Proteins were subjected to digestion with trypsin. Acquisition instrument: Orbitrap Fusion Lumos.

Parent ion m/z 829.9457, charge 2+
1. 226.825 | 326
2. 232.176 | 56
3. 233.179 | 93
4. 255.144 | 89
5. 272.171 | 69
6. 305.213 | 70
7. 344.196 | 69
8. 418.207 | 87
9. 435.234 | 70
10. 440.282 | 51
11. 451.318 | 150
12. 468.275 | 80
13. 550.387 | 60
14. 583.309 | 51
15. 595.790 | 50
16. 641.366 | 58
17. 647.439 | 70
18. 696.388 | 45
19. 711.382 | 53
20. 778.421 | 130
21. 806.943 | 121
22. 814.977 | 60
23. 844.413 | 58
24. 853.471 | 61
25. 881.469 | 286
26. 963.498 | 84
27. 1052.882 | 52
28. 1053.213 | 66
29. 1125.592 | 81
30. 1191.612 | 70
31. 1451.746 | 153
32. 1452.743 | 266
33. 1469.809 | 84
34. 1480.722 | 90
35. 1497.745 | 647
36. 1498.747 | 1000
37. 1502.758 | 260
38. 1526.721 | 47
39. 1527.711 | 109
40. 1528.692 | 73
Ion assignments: 272.17 (y2+ +PR) | 435.23 (y3+ +Y) | 778.42 (y6+ +PFV) | 963.50 (y8+ +GQ) | 1191.61 (y10+ +S(fo)I) | 468.28 (b1+ +(tmtpro)-Y) | 583.31 (b2+ +S(fo)) | 696.39 (b3+ +I) | 881.47 (b5+ +GQ) | 1125.59 (b7+ +PF) | 255.14 (y2-NH3+) | 418.21 (y3-NH3+) | 440.28 (a1+) | 853.47 (a5+) | 344.20 (internal-PFV) | 305.21 (tag ion)
Ranked matches:
1. (tmtpro)-YS(fo)IGQPFVYPR, probability 0.90
PTMs: a TMTpro tag on the N-terminus and formylation on S2
Elemental formula: C73[13C]7H116N16[15N]2O20
Theoretical neutral mass: 1657.8789 Da
Precursor error: -1.2 ppm
Cleavages seen: 7 of 10
Neutral mass: 1657.877 Da